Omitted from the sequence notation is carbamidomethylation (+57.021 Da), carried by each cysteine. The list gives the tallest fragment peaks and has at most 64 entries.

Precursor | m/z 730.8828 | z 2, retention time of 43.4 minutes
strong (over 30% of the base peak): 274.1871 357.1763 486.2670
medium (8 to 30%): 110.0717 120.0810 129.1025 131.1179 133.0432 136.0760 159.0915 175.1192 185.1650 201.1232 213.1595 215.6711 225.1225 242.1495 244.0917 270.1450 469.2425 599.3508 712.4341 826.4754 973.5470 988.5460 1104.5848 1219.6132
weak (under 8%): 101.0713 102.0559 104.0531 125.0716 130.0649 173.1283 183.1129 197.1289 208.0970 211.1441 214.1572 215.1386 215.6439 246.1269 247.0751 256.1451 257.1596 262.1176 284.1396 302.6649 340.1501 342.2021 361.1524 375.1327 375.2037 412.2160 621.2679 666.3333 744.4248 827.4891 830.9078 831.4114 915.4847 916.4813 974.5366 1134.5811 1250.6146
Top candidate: LQDMFNLLPDVR [99%]
PTMs: none | Elemental formula: C65H105N17O19S | Precursor mass error: +1.2 ppm | Intensity explained: 59% | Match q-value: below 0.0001 | Protein match: 26S proteasome non ATPase regulatory subunit 7 (EmuJ_000687300, A0A068Y4B6) | Protein positions: 245-256 | Organism: Echinococcus multilocularis | Precursor neutral mass: 1459.751 Da | Residues whose order the peaks leave open: L1-Q2, P9-D10
Peak assignments: y2 (274.1871), y4 (486.2670), b3 (357.1763), y10 (1219.6132), y1 (175.1192), immonium F (120.0810), y7 (826.4754), y8 (973.5470), b2 (242.1495), y5 (599.3508), int QD (244.0917), y6 (712.4341), y9 (1104.5848), b2-NH3 (225.1225), y4-NH3 (469.2425), y2-NH3 (257.1596), immonium Q (101.0713), int DM (247.0751), int FN (262.1176), immonium M (104.0531), a2 (214.1572), int LP (211.1441), b3-NH3 (340.1501), int QDM (375.1327), int FNL (375.2037)

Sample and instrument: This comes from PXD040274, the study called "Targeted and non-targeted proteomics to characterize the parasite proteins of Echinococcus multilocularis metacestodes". The biological source of the sample is Echinococcus multilocularis. Sample details: material: metacestode vesicle tissue; method: nanoLC C18, Q Exactive, data-dependent label-free. The protease used was trypsin. Frag. method: HCD.